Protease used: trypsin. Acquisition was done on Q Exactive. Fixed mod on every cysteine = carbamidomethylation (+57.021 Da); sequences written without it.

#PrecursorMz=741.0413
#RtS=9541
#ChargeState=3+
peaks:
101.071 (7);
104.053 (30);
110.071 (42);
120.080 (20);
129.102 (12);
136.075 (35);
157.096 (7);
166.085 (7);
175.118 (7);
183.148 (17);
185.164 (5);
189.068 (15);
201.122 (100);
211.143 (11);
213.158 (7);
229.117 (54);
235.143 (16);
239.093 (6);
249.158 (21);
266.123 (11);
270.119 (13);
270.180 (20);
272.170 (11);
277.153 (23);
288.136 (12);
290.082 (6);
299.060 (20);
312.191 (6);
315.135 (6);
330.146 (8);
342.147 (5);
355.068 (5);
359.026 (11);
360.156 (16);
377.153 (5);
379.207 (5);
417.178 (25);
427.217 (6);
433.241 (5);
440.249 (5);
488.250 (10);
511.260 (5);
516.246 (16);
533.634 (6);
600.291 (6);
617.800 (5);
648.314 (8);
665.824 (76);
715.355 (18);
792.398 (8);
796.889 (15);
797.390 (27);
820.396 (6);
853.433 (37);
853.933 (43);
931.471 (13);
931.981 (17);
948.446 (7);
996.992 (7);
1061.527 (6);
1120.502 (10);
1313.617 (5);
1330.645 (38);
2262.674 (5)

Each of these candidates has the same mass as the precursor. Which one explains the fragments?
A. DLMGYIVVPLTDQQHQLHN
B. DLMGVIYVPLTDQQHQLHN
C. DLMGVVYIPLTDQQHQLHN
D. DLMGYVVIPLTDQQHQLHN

B fits best.

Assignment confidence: 99%
Matched peaks:
- 101.071: imm(Q)
- 104.053: imm(M)
- 110.071: imm(H)
- 129.102: GV-CO internal
- 136.075: imm(Y)
- 157.096: GV internal
- 183.148: PL-CO internal
- 185.164: VI-CO internal
- 189.068: MG internal
- 201.122: a2+
- 211.143: PL internal
- 213.158: VI internal
- 229.117: b2+
- 249.158: IY-CO internal
- 266.123: QH internal
- 270.119: y2+
- 270.180: GVI internal
- 277.153: IY internal
- 288.136: MGV internal
- 312.191: PLT internal
- 342.147: b3-H2O+
- 360.156: b3+
- 379.207: HQL internal
- 417.178: b4+
- 427.217: PLTD internal
- 433.241: GVIY internal
- 488.250: a5+
- 511.260: y4+
- 516.246: b5+
- 648.314: y5+
- 665.824: y11++
- 715.355: y12++
- 792.398: b7+
- 796.889: y13++
- 797.390: y13++ isotope
- 853.433: y14++
- 853.933: y14++ isotope
- 931.471: y16++
- 931.981: y16++ isotope
- 996.992: y17++
- 1120.502: y9+
- 1313.617: y11-NH3+
- 1330.645: y11+